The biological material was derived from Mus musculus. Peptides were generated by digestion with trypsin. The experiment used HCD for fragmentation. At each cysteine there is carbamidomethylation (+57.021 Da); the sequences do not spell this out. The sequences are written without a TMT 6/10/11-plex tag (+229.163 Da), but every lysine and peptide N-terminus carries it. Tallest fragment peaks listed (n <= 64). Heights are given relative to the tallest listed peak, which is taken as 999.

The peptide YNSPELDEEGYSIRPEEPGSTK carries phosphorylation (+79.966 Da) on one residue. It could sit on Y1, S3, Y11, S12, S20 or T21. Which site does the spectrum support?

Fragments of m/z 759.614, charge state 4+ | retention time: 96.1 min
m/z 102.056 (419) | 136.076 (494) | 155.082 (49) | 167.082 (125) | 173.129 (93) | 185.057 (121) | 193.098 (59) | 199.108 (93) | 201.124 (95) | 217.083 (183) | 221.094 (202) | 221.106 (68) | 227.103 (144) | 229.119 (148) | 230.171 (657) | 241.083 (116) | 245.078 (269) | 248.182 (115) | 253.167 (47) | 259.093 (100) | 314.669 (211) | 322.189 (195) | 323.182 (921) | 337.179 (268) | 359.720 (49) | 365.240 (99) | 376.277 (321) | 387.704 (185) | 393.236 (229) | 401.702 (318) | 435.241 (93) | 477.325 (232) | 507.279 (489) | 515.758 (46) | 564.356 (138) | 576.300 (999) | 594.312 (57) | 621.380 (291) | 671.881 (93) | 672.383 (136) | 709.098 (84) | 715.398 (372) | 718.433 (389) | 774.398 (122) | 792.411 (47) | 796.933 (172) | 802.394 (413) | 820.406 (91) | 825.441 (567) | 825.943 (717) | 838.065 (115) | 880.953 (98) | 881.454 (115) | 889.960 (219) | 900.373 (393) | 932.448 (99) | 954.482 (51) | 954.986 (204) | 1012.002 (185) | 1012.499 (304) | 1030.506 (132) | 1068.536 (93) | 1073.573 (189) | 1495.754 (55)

The peptide is YNS(ph)PELDEEGYSIRPEEPGSTK, with the modification on S3. Putting the modification on S3 matches b1 at 393.236 and b2 at 507.279; putting it on Y1 does not. There is a fit between y13^2 at 825.441, y14^2 at 889.960 and b5 at 900.373 and S3, and none between y13^2 at 825.441, y14^2 at 889.960 and b5 at 900.373 and Y11. What is seen for y11^2 at 715.398, y13^2 at 825.441 and b5 at 900.373 fits S3 and does not fit S12.

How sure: 0.99
Peak labels: b3-H3PO4 at 576.300 | y13^2 isotope at 825.943 | tag ion at 230.171 | y13^2 at 825.441 | imm. Y at 136.076 | b2 at 507.279 | imm. E at 102.056 | b5-H3PO4 at 802.394 | b5 at 900.373 | y5 at 718.433 | y11^2 at 715.398 | y1 at 376.277 | y16^2 isotope at 1012.499 | y4 at 621.380 | internal DE at 245.078 | y2 at 477.325 | b1 at 393.236 | y14^2 at 889.960 | internal GY at 221.094 | y8 at 1073.573 | y16^2 at 1012.002 | internal DE-CO at 217.083 | y12^2 at 796.933 | internal LD at 229.119 | internal PE at 227.103 | y3 at 564.356 | y10^2 isotope at 672.383 | b7-H3PO4 at 1030.506 | internal EE-H2O at 241.083 | y14-NH3^2 at 881.454 | internal EE at 259.093 | a1 at 365.240 | y14-H2O^2 at 880.953 | internal SI at 201.124 | y10^2 at 671.881 | y17^2 at 1068.536 | internal SI-CO at 173.129 | internal PE-CO at 199.108 | internal GY-CO at 193.098 | y15^2 at 954.482 | internal PG at 155.082 | y5^2 at 359.720